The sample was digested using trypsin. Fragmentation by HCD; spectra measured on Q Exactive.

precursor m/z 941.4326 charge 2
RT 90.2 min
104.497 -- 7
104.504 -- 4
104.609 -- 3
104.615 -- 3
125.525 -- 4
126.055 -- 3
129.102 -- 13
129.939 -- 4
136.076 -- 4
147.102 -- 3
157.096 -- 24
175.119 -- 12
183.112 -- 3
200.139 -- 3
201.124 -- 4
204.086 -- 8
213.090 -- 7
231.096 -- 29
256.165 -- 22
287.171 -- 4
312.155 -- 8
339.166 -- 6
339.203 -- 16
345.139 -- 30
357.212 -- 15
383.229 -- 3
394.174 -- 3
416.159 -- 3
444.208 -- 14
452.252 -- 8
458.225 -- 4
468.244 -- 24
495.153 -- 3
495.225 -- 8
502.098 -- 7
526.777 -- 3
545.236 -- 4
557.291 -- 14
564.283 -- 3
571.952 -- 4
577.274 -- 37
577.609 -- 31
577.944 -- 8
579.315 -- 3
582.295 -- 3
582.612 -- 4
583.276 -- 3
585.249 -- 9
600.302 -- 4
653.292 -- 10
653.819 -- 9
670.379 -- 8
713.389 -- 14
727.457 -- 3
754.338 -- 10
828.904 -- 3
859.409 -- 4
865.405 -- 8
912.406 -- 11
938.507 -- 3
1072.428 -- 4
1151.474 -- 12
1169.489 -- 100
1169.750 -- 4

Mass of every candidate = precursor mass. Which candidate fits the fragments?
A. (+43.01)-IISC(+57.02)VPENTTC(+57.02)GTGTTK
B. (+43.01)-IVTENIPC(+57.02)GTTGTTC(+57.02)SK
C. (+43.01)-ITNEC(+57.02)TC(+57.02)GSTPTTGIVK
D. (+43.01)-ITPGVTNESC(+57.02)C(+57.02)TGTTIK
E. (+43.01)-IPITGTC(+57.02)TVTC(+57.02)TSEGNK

The answer is B. The b and y ion matches total 4 for A, 13 for B, 2 for C, 1 for D and 1 for E.

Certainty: 90%
Fragment matches:
- a1, 129.102
- b1, 157.096
- int(VT-H2O), 183.112
- int(VT), 201.124
- int(TE), 231.096
- b2, 256.165
- b3-H2O, 339.203
- int(TEN), 345.139
- b3, 357.212
- y3, 394.174
- int(PC(+57.02)GT), 416.159
- int(VTEN), 444.208
- int(TENI), 458.225
- b4-H2O, 468.244
- y4, 495.225
- b5-NH3, 583.276
- y11^2+, 585.249
- b5, 600.302
- y6, 653.292
- b6, 713.389
- y7, 754.338
- y9, 912.406
- y10, 1072.428
- y11-H2O, 1151.474
- y11, 1169.489